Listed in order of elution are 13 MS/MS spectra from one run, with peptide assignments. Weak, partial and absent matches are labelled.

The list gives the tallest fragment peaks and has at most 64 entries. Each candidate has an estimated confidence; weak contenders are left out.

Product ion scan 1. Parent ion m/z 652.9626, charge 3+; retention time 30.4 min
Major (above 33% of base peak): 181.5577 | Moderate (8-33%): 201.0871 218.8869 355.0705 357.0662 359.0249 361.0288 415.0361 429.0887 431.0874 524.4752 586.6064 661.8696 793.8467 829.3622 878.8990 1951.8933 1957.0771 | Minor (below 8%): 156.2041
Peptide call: AEVAAGDHPTDAEM[Oxidation]K[Carbamidomethyl]GER (0.10); alternatively AEVAAGDH[Carbamidomethyl]PTDAEM[Oxidation]KGER (0.10); alternatively AEVAAGDHPTDAE[Carbamidomethyl]M[Oxidation]KGER (0.05); alternatively AEVAAGDHPTDAEM[Oxidation]KGE[Carbamidomethyl]R (0.05)
Labelled peaks (top candidate):
201.0871 → b(2)
793.8467 → y(14)^2
829.3622 → y(15)^2
878.8990 → y(16)^2

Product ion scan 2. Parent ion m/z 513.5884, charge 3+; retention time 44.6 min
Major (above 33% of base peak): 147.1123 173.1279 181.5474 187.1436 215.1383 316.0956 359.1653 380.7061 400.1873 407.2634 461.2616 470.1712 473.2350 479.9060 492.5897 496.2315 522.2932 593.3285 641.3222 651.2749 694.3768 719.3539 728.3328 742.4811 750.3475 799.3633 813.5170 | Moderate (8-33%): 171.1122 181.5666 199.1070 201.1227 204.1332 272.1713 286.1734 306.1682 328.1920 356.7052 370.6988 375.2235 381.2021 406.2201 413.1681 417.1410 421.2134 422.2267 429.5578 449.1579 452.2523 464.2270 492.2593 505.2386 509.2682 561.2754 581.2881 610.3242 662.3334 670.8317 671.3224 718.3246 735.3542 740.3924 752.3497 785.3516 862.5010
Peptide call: TPGK[Carbamidomethyl]EAVAM[Oxidation]ESFAK (0.50); alternatively TPGKE[Carbamidomethyl]AVAM[Oxidation]ESFAK (0.25)
Labelled peaks (top candidate):
147.1123 → y(1)
171.1122 → a(2)
199.1070 → b(2)
201.1227 → y(2)-NH3
370.6988 → b(7)^2
400.1873 → y(7)^2
406.2201 → b(8)^2
452.2523 → y(4)
479.9060 → y(13)^3
581.2881 → y(5)
641.3222 → b(6)
670.8317 → y(12)^2
719.3539 → y(13)^2
728.3328 → y(6)
740.3924 → b(7)
799.3633 → y(7)

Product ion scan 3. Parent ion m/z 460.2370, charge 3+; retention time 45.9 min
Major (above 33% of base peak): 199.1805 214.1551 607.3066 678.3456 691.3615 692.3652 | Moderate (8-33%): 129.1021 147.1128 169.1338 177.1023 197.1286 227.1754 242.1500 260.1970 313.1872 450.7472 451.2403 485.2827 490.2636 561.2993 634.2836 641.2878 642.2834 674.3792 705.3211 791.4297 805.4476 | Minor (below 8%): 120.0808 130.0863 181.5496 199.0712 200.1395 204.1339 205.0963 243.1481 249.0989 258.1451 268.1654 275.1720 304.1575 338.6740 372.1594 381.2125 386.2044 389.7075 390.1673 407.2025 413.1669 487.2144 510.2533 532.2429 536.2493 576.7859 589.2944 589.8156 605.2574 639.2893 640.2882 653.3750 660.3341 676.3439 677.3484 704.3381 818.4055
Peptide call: KQDDFALASQQK (0.90)
Matched intensity: 12%
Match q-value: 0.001
Termini: one end was not made by the enzyme
Labelled peaks:
120.0808 → b(2)-H2O^2
129.1021 → y(1)-H2O
130.0863 → y(1)-NH3
147.1128 → y(1)
258.1451 → y(2)-NH3
275.1720 → y(2)
386.2044 → y(3)-NH3
487.2144 → b(4)
490.2636 → y(4)
561.2993 → y(5)
634.2836 → b(5)
674.3792 → y(6)
705.3211 → b(6)
818.4055 → b(7)

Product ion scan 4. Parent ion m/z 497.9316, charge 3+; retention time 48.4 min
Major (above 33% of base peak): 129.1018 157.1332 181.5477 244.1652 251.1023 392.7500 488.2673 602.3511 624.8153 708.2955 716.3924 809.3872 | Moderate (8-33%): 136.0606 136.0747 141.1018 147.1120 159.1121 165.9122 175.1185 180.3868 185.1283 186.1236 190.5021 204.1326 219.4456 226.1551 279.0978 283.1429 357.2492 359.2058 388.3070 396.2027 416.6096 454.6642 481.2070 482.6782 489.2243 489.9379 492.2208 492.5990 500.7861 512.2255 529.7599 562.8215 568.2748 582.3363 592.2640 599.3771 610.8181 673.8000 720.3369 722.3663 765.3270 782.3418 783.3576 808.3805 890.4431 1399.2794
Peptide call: [Carbamidomethyl]-YRDTDGKELLPK (0.45); alternatively YRD[Carbamidomethyl]TDGKELLPK (0.20)
Labelled peaks (top candidate):
129.1018 → y(1)-H2O
136.0747 → immonium Y
147.1120 → y(1)
226.1551 → y(2)-H2O
244.1652 → y(2)
357.2492 → y(3)
392.7500 → y(7)^2
492.2208 → b(3)
500.7861 → y(9)^2
568.2748 → b(9)^2
599.3771 → y(5)
624.8153 → b(10)^2
708.2955 → b(5)
765.3270 → b(6)

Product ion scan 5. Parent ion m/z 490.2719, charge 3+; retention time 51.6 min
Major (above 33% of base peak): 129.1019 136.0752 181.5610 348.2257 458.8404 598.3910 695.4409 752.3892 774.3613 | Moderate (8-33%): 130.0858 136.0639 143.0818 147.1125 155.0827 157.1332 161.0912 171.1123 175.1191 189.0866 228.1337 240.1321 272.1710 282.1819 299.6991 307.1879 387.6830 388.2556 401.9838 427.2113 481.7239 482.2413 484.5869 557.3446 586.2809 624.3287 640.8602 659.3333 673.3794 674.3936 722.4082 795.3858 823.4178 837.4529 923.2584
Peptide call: STLKDNDPPIAVAK (0.90)
Matched intensity: 50%
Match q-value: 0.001
Termini: one end was not made by the enzyme
Labelled peaks:
129.1019 → y(1)-H2O
130.0858 → y(1)-NH3
147.1125 → y(1)
161.0912 → a(2)
171.1123 → internal AV
189.0866 → b(2)
282.1819 → internal PIA
299.6991 → y(6)^2
348.2257 → y(7)^2
387.6830 → b(7)^2
388.2556 → y(4)
598.3910 → y(6)
640.8602 → y(12)^2
659.3333 → b(6)
695.4409 → y(7)
774.3613 → b(7)

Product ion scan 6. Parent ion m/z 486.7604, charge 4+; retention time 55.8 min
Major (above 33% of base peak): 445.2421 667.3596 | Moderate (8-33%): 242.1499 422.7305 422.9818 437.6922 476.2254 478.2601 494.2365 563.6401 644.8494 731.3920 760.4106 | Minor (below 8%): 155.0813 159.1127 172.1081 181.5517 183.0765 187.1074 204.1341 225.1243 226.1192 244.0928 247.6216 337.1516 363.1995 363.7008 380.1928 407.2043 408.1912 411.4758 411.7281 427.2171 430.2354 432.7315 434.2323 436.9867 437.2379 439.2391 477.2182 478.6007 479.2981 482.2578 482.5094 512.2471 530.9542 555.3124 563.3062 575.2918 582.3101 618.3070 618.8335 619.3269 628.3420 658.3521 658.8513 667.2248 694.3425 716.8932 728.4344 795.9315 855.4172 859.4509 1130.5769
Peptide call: QAGPASVPLRTEEEFKK[Carbamidomethyl] (0.60); alternatively QAGPASVPLRTEEEFK[Carbamidomethyl]K (0.10)
Labelled peaks (top candidate):
155.0813 → internal GP
172.1081 → a(2)
183.0765 → b(2)-NH3
187.1074 → y(1)-NH3
204.1341 → y(1)
226.1192 → internal AGP
337.1516 → b(4)-NH3
407.2043 → b(5)-H2O
408.1912 → b(5)-NH3
422.7305 → y(14)^4
422.9818 → y(14)^4 iso1
436.9867 → y(15)^4
437.2379 → y(15)^4 iso1
445.2421 → y(10)^3
478.2601 → y(11)^3
479.2981 → y(3)
482.2578 → prec-H2O^4
482.5094 → prec-H2O^4 iso1
494.2365 → b(6)-H2O
512.2471 → b(6)
530.9542 → y(13)^3
563.3062 → y(14)^3
563.6401 → y(14)^3 iso1
582.3101 → y(15)^3
618.8335 → y(9)^2
658.3521 → y(10)-H2O^2
658.8513 → y(10)-NH3^2
667.3596 → y(10)^2
716.8932 → y(11)^2
760.4106 → y(12)^2
795.9315 → y(13)^2

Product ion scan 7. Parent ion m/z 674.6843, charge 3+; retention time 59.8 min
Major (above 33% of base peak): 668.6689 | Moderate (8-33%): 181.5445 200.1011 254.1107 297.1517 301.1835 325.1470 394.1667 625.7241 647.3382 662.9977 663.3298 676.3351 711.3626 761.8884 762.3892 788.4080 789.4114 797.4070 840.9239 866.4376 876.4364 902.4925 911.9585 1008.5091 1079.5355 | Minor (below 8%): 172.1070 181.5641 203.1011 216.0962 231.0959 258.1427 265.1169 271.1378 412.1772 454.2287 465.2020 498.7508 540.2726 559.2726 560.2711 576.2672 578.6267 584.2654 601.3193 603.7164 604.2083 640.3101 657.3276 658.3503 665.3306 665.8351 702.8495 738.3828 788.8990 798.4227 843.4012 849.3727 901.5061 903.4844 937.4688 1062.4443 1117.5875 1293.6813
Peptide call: not identified

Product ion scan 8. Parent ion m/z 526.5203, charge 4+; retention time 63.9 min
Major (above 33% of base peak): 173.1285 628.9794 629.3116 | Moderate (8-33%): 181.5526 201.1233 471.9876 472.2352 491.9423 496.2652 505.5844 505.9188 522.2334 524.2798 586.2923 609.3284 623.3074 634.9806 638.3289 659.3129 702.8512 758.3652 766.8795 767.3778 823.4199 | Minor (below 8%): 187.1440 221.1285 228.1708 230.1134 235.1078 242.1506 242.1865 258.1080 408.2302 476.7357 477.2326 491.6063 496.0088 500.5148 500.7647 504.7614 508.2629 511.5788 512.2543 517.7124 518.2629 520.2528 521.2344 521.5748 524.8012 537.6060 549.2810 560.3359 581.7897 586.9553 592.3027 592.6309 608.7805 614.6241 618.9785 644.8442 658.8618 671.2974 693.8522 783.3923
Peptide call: SIQEIQELDK[Carbamidomethyl]DDESLRK (0.25); alternatively SIQEIQELDKDDE[Carbamidomethyl]SLRK (0.15); alternatively SIQEIQELDKDD[Carbamidomethyl]ESLRK (0.15); alternatively SIQEIQELDKD[Carbamidomethyl]DESLRK (0.10)
Labelled peaks (top candidate):
173.1285 → a(2)
201.1233 → b(2)
504.7614 → y(16)^4
524.2798 → y(8)^2
549.2810 → y(13)^3
581.7897 → y(9)^2
592.3027 → y(14)^3
634.9806 → y(15)^3
638.3289 → y(10)^2
693.8522 → y(11)-H2O^2
702.8512 → y(11)^2
758.3652 → y(12)-NH3^2
766.8795 → y(12)^2
767.3778 → y(12)^2 iso1
823.4199 → y(13)^2

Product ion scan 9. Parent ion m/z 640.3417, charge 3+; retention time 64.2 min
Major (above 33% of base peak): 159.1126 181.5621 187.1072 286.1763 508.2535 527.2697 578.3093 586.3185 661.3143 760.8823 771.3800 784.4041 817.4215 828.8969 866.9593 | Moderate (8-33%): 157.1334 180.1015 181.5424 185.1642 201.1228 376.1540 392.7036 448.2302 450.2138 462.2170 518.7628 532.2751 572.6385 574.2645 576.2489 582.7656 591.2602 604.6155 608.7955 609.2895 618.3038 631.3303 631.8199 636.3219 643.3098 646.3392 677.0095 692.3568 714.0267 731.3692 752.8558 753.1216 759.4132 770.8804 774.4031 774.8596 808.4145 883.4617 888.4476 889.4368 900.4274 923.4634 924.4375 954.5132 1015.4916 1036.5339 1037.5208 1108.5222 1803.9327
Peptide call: SVVLGGDHSLAVGSISGHAR (0.90)
Matched intensity: 39%
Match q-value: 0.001
Termini: one end was not made by the enzyme
Labelled peaks:
159.1126 → a(2)
187.1072 → b(2)
286.1763 → b(3)
392.7036 → y(8)^2
527.2697 → y(5)
578.3093 → y(18)^3
631.3303 → b(14)-H2O^2
646.3392 → y(13)^2
760.8823 → y(16)^2
784.4041 → y(8)
808.4145 → y(17)-H2O^2
817.4215 → y(17)^2
866.9593 → y(18)^2
883.4617 → y(9)
954.5132 → y(10)
1036.5339 → b(11)

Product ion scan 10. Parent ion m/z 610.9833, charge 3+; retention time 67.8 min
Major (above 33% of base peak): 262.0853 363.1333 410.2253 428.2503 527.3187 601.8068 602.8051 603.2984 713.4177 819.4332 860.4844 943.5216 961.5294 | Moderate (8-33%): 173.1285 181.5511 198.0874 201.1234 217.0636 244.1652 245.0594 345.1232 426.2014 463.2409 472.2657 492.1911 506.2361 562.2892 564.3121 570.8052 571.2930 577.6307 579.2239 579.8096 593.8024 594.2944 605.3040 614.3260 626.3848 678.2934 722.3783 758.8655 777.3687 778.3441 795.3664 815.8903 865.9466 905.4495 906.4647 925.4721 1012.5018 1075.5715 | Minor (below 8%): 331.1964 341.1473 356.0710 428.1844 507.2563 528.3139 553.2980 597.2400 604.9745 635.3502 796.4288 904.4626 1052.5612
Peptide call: KGITQGPNESPSAFLER (0.90)
Matched intensity: 13%
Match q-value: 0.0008
Termini: one end was not made by the enzyme
Labelled peaks:
463.2409 → b(9)^2
528.3139 → b(5)
564.3121 → y(4)
604.9745 → prec-H2O^3
605.3040 → prec-NH3^3
635.3502 → y(5)
722.3783 → y(6)
796.4288 → b(8)
819.4332 → y(7)
906.4647 → y(8)
925.4721 → b(9)
1012.5018 → b(10)

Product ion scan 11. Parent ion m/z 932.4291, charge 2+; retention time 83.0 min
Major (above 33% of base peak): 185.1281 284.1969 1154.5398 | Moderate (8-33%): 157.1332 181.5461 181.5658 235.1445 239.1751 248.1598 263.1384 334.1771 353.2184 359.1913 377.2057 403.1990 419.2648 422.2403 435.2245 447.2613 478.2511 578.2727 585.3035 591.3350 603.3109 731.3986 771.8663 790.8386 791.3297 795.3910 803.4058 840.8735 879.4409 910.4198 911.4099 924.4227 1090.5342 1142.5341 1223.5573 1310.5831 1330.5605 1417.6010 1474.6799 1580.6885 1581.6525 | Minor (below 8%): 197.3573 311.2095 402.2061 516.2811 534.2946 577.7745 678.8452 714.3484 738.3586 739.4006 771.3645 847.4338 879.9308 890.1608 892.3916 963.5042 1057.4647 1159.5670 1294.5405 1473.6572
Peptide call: IAVYSC[Carbamidomethyl]P[Oxidation]FDGM[Oxidation]ITETK (0.70)
Labelled peaks:
157.1332 → a(2)
185.1281 → b(2)
248.1598 → y(2)
284.1969 → b(3)
334.1771 → internal AVY
359.1913 → y(3)-H2O
377.2057 → y(3)
419.2648 → a(4)
447.2613 → b(4)
478.2511 → y(4)
516.2811 → b(5)-H2O
534.2946 → b(5)
591.3350 → y(5)
731.3986 → y(7)-CH4SO
738.3586 → y(6)
790.8386 → y(13)^2
795.3910 → y(7)
910.4198 → y(8)
1330.5605 → y(11)
1417.6010 → y(12)

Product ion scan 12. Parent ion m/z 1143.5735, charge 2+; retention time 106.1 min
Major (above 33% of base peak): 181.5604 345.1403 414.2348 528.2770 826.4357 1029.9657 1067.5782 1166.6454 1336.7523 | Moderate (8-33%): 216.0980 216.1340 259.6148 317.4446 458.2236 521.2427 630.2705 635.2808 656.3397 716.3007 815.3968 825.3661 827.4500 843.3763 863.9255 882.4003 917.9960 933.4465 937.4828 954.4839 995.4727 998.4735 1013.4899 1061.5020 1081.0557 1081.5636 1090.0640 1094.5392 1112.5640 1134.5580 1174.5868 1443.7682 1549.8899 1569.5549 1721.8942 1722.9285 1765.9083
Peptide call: TNELGDGGVGLVLQGLQNP[Oxidation]TC[Carbamidomethyl]K (0.65)
Labelled peaks:
216.0980 → b(2)
345.1403 → b(3)
458.2236 → b(4)
521.2427 → y(4)
630.2705 → b(6)
635.2808 → y(5)
825.3661 → b(9)-H2O
843.3763 → b(9)
882.4003 → b(10)-H2O
933.4465 → y(8)
995.4727 → b(11)-H2O
1013.4899 → b(11)
1061.5020 → y(9)
1094.5392 → b(12)-H2O
1112.5640 → b(12)
1134.5580 → prec-H2O^2
1174.5868 → y(10)
1443.7682 → y(13)
1765.9083 → b(18)

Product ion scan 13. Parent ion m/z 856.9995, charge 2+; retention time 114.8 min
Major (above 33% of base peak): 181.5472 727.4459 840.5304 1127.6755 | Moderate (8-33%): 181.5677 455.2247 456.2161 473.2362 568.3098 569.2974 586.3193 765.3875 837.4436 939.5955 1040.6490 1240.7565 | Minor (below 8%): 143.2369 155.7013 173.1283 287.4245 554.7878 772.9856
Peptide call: SLSNAISTVLPLTQLR (0.90)
Matched intensity: 77%
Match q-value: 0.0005
Termini: one end was not made by the enzyme
Labelled peaks:
173.1283 → a(2)
455.2247 → b(5)-H2O
473.2362 → b(5)
568.3098 → b(6)-H2O
569.2974 → b(6)-NH3
586.3193 → b(6)
727.4459 → y(6)
840.5304 → y(7)
939.5955 → y(8)
1040.6490 → y(9)
1127.6755 → y(10)
1240.7565 → y(11)

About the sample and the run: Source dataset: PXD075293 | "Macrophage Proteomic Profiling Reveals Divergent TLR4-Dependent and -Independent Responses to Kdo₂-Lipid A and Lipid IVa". Taxon: Mus musculus. Conditions of this sample: strain: immortalized bone-marrow-derived macrophages (iBMDM); material: cells; genotype: wild type; treatment: Pam3CSK4 priming then transfected Kdo2-lipid A (double stimulation); time: 6 h priming then 24 h transfection. The protein sample was treated with trypsin for digestion. Fragmentation by HCD; spectra measured on LTQ Orbitrap Elite.